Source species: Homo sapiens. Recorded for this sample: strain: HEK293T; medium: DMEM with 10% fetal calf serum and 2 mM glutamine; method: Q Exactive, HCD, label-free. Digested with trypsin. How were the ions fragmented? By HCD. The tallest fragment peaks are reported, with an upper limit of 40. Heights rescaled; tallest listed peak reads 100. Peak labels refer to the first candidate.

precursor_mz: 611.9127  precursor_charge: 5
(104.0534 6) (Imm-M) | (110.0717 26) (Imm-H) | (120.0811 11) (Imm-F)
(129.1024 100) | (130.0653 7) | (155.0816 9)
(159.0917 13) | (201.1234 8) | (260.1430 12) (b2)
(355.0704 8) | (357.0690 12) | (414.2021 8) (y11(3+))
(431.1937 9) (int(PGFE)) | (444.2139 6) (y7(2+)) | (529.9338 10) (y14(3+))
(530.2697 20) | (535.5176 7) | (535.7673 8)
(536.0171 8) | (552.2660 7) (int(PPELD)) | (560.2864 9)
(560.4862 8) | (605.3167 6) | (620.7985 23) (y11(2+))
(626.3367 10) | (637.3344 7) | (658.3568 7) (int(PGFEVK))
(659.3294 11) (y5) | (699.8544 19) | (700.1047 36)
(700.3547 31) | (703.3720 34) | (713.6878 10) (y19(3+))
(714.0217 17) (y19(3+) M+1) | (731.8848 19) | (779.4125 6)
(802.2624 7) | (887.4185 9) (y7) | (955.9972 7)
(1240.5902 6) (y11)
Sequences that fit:
1. MKPGFEVKPPELDPLHPAANPMEHFAR [0.60]
Precursor neutral mass: 3054.527 Da